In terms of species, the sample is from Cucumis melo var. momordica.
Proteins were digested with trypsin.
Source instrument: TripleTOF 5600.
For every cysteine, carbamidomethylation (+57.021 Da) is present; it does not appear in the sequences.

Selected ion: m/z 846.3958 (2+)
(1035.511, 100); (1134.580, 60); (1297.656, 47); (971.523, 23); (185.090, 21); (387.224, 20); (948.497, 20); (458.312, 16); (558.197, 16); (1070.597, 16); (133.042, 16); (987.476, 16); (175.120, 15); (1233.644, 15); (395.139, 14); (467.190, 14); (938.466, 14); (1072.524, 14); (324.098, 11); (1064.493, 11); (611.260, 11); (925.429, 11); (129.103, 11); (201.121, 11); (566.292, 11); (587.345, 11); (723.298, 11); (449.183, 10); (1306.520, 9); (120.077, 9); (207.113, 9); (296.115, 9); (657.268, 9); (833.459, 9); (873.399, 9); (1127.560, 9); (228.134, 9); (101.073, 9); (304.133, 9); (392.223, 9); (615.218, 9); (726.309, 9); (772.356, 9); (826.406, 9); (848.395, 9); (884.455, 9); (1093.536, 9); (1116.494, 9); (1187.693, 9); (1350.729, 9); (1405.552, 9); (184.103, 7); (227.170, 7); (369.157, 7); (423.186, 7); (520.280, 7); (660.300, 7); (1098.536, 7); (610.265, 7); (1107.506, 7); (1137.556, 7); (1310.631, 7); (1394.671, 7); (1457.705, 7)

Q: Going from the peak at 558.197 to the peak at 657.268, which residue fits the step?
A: It works out to 99.071, which fits valine (V) (residue mass 99.068).

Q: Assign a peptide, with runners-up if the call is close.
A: SFCYVSDM(ox)VEGLIR
Confidence: high

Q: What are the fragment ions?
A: 133.042 (imm C(cam)); 175.120 (y1); 207.113 (a2); 395.139 (b3); 458.312 (y4); 558.197 (b4); 587.345 (y5); 657.268 (b5); 833.459 (y7); 948.497 (y8); 971.523 (y9-CH4SO); 1035.511 (y9); 1134.580 (y10); 1233.644 (y11-CH4SO); 1297.656 (y11); 1457.705 (y12)

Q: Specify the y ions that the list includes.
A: y1, y4, y5, y7, y8, y9, y10, y11 and y12.

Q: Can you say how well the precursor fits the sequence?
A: The calculated m/z is 846.3920, so the error is +4.5 ppm.